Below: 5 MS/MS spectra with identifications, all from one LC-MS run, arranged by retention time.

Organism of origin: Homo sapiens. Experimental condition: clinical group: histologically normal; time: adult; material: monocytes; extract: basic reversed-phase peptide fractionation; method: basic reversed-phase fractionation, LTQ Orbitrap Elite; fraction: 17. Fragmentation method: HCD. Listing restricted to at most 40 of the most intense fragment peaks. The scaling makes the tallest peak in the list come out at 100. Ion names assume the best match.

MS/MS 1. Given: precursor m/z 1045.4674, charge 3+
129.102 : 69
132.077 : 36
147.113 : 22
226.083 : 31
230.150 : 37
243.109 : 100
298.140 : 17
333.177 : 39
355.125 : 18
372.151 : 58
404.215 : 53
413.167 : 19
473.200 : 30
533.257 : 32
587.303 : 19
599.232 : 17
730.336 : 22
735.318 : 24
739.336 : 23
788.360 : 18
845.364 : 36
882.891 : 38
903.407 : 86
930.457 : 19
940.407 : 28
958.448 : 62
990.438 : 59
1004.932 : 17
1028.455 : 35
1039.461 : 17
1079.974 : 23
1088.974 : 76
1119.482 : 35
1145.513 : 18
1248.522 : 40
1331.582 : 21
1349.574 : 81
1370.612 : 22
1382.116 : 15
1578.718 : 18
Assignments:
  129.102 y1-H2O
  147.113 y1
  226.083 b2-NH3
  230.150 int. TK
  243.109 b2
  298.140 int. PAE
  333.177 y3
  355.125 b3-NH3
  372.151 b3
  404.215 y4
  413.167 int. PAEN(+0.98)
  473.200 b4
  533.257 y5
  599.232 int. PAEN(+0.98)GE
  730.336 b6
  735.318 y7
  739.336 y14 2+
  845.364 b7
  882.891 y17 2+
  903.407 y9
  930.457 a8
  940.407 y18 2+
  958.448 b8
  990.438 y10
  1004.932 y19 2+
  1039.461 p-H2O 3+
  1079.974 y21-H2O 2+
  1088.974 y21 2+
  1119.482 y11
  1145.513 y22 2+
  1248.522 y12
  1349.574 y13
  1370.612 b12
  1382.116 y26 2+
  1578.718 y15
Best candidate: NQETKEDLPAEN(+0.98)GETKTEESPASDEAGEK
ID confidence: 99%
Formula: C126H200N34O59 | Mass error: +3.5 ppm | Share of listed intensity explained: 91%

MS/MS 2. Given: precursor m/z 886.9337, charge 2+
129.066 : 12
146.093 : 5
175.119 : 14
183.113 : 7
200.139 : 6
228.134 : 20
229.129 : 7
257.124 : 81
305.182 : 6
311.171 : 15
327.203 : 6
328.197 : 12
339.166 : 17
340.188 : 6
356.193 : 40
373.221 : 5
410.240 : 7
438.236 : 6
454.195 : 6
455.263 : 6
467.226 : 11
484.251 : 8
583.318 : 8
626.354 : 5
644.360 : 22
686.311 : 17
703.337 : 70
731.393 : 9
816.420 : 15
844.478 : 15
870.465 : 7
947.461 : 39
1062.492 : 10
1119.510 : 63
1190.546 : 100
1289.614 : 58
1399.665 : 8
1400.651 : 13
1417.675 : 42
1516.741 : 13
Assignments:
  129.066 b2
  175.119 y1
  200.139 int. QV-CO
  228.134 int. QV
  229.129 a3
  257.124 b3
  327.203 int. VQV
  328.197 a4
  339.166 b4-NH3
  356.193 b4
  455.263 int. QVQV
  467.226 b5-NH3
  484.251 b5
  583.318 b6
  686.311 y6-NH3
  703.337 y6
  816.420 y7
  947.461 y8
  1062.492 y9
  1119.510 y10
  1190.546 y11
  1289.614 y12
  1399.665 y13-H2O
  1400.651 y13-NH3
  1417.675 y13
  1516.741 y14
Best candidate: GAQVQVAGDMLPNSTER
ID confidence: 99%
Formula: C72H121N23O27S | Mass error: +0.3 ppm | Share of listed intensity explained: 85%

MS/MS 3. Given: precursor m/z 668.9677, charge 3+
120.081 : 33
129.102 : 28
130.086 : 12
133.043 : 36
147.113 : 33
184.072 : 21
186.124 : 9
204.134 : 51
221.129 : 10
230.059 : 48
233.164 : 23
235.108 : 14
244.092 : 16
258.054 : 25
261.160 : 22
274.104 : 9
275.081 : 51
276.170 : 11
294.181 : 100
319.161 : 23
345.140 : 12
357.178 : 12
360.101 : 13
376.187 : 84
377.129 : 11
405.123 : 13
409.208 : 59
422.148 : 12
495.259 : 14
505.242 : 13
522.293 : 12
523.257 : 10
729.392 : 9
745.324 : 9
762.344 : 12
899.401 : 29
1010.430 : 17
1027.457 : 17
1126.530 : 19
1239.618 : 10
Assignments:
  120.081 immonium F
  129.102 y1-H2O
  130.086 y1-NH3
  133.043 a1
  147.113 y1
  186.124 y2-H2O
  204.134 y2
  244.092 int. DGA
  258.054 b2-NH3
  274.104 int. TDG
  275.081 b2
  319.161 y3
  345.140 int. TDGA
  357.178 int. DGAL
  405.123 b3-NH3
  422.148 b3
  505.242 y4
  762.344 y6
  899.401 y7
  1010.430 y8-NH3
  1027.457 y8
  1126.530 y9
  1239.618 y10
Best candidate: C(+57.02)NFTDGALVQHQEWDGK
ID confidence: 99%
Formula: C86H125N25O29S | Mass error: +0.8 ppm | Share of listed intensity explained: 51%

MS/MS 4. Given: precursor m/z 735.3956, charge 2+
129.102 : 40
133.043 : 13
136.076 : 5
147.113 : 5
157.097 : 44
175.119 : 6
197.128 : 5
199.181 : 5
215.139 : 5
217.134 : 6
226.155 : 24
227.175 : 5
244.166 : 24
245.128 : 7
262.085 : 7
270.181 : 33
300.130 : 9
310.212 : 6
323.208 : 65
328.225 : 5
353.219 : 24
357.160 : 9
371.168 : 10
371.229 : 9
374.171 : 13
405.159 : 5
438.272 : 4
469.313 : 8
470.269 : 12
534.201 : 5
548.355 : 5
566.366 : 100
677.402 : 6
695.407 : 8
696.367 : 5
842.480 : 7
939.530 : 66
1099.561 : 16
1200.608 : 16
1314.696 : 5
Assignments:
  129.102 a1
  133.043 immonium C(cam)
  147.113 y1
  157.097 b1
  197.128 int. LT-H2O
  215.139 int. LT
  217.134 int. PF-CO
  226.155 y2-H2O
  244.166 y2
  245.128 int. PF
  262.085 int. TC(+57.02)
  270.181 b2
  323.208 int. PPK
  353.219 b3-H2O
  371.229 b3
  374.171 int. PFE
  405.159 int. C(+57.02)PF
  469.313 y4
  470.269 y8 2+
  534.201 int. C(+57.02)PFE
  566.366 y5
  677.402 y6-H2O
  695.407 y6
  696.367 int. PFEPPK
  842.480 y7
  939.530 y8
  1099.561 y9
  1200.608 y10
Best candidate: (+43.01)-ILTC(+57.02)PFEPPKPK
ID confidence: 99%
Formula: C68H108N16O18S | Mass error: +1.2 ppm | Share of listed intensity explained: 89%

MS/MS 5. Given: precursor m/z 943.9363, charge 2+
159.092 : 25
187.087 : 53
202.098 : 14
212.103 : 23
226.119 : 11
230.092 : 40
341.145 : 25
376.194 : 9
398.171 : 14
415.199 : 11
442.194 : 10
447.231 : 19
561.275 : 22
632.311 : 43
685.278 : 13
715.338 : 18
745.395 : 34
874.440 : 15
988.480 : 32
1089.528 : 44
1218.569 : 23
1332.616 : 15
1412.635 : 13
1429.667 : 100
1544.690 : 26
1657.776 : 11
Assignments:
  159.092 immonium W
  202.098 a1
  212.103 int. PN
  230.092 b1
  341.145 int. PNE
  376.194 y3
  442.194 int. PNET
  447.231 y4
  561.275 y5
  632.311 y6
  685.278 int. PNETNE
  715.338 y13 2+
  745.395 y7
  874.440 y8
  988.480 y9
  1089.528 y10
  1218.569 y11
  1332.616 y12
  1412.635 y13-NH3
  1429.667 y13
  1544.690 y14
  1657.776 y15
Best candidate: (+43.01)-WLDPNETNEIANANSR
ID confidence: 99%
Formula: C78H119N25O30 | Mass error: +1.4 ppm | Share of listed intensity explained: 87%